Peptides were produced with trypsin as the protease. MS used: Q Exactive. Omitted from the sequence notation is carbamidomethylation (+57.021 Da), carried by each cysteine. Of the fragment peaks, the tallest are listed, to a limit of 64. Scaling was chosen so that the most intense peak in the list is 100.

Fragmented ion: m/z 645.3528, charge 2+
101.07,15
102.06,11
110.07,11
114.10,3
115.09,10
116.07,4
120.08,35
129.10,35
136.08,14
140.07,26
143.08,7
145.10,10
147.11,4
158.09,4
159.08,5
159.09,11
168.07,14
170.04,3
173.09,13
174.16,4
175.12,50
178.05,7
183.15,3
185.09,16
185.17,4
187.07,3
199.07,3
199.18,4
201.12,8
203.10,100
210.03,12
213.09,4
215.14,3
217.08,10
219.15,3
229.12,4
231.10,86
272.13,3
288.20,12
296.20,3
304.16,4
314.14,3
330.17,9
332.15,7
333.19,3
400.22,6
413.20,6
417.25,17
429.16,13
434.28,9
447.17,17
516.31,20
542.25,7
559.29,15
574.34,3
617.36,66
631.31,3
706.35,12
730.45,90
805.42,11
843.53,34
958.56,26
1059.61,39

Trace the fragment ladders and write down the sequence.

Precursor neutral mass is 1288.691 Da (m/z 645.3528, charge state 2+).

y series, C-terminal end first, starting from the mass of water plus a proton (19.018):
y1 175.12: +156.10 = R
y2 304.16: +129.04 = E
y3 417.25: +113.09 = L/I
y4 516.31: +99.06 = V
y5 617.36: +101.05 = T
y6 730.45: +113.09 = L/I
y7 843.53: +113.08 = L/I
y8 958.56: +115.03 = D
y9 1059.61: +101.05 = T
Last y ion to MH+: 230.09 = a gap (could be E + T, in either order)

b ions in order from the N-terminus, measured from a proton (1.007):
b2 231.10: +230.09 = a gap (could be E + T, or M + V, in either order)
b3 332.15: +101.05 = T
b4 447.17: +115.02 = D

That gives (230.09 Da)TDLLTVLER; these steps do not settle the rest. I and L are not distinguished.

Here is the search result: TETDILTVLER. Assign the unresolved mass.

TE weighs 230.090, for the gap of 230.09.
Its calculated mass is 1288.687 Da, and the precursor gives 1288.691.

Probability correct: 99%
Matched peaks: {"y1": 175.12, "y2": 304.16, "y3": 417.25, "y4": 516.31, "y5": 617.36, "y6": 730.45, "y7": 843.53, "y8": 958.56, "y9": 1059.61, "b2": 231.10, "b3": 332.15, "b4": 447.17, "y1-NH3": 158.09, "y3-NH3": 400.22, "b2-H2O": 213.09, "b3-H2O": 314.14, "b4-H2O": 429.16, "b5-H2O": 542.25, "a2": 203.10, "int(TD-H2O)": 199.07, "int(TV)": 201.12, "int(LT)": 215.14, "int(TD)": 217.08, "int(DI)": 229.12, "int(TDI)": 330.17, "Imm-E": 102.06}